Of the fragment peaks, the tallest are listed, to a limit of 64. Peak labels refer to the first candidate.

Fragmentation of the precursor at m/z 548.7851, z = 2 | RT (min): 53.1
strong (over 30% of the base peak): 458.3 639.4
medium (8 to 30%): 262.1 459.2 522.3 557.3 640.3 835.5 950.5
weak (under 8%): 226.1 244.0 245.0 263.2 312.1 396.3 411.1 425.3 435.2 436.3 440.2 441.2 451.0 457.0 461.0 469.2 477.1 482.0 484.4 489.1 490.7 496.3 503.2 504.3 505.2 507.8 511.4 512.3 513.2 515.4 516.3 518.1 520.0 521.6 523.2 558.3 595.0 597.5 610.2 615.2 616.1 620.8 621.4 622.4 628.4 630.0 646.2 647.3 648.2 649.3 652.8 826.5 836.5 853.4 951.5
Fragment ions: y_2 at 262.1, y_4 at 458.3, y_5 at 557.3, y_6 at 628.4, y_9 at 853.4, b_5 at 469.2, b_7 at 639.4, b_9 at 835.5, b_10 at 950.5, y_4-H2O at 440.2, b_2-H2O at 226.1, b_6-H2O at 522.3, b_7-H2O at 621.4, y_4 M+1 at 459.2, y_5 M+1 at 558.3, b_7 M+1 at 640.3, b_10 M+1 at 951.5
Potential peptides:
  DKGPAAVPVDQ: high
Mods: none
Formula: C47H77N13O17
Matched intensity: 74%
Bonds covered: 6 of 10
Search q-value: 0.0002
Protein match: ATP-dependent RNA helicase ded1 (ded1, O13370)
Location: 233-243
Organism: Schizosaccharomyces pombe
Observed mass: 1095.556 Da

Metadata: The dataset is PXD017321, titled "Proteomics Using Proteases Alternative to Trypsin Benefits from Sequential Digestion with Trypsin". The biological material was derived from Schizosaccharomyces pombe OY26. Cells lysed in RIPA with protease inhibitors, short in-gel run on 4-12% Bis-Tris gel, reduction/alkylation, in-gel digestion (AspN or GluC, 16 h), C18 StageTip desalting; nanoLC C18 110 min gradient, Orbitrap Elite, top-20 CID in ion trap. The peptides result from digestion with Asp-N. Instrument: LTQ Orbitrap Elite; fragmentation: CID. Fragments were measured at unit resolution, so match them within 0.5 m/z.